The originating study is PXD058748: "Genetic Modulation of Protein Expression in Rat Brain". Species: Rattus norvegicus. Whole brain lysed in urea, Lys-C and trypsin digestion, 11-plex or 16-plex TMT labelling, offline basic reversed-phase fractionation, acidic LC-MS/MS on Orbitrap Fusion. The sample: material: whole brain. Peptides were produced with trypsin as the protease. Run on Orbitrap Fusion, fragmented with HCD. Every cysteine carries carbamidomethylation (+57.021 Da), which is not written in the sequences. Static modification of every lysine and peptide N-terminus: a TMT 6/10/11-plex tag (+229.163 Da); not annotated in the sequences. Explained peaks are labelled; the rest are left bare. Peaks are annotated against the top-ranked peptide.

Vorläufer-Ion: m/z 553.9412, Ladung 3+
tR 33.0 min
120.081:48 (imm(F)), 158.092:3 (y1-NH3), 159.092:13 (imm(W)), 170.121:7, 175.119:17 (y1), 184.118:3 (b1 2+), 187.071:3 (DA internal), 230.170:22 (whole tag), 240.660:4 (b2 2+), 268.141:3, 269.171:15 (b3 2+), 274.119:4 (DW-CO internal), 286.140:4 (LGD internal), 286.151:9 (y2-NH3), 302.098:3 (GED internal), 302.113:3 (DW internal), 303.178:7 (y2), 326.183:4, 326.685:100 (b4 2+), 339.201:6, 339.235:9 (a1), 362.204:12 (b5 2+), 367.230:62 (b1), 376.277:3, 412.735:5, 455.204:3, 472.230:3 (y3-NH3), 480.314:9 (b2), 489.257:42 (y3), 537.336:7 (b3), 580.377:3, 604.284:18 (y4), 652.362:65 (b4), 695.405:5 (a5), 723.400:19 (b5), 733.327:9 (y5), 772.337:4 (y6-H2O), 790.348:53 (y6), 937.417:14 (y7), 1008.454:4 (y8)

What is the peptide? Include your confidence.
HLGDAFGEDWQR
Confidence in the match: almost certain, 99%

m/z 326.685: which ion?
m/z 326.685 is b4 2+: the first 4 residues (HLGD), charge 2+.

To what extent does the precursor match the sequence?
Expected m/z 553.9407; deviation +0.8 ppm.

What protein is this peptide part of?
SHC-transforming protein 3 (Shc3, O70143), residues 384 to 395.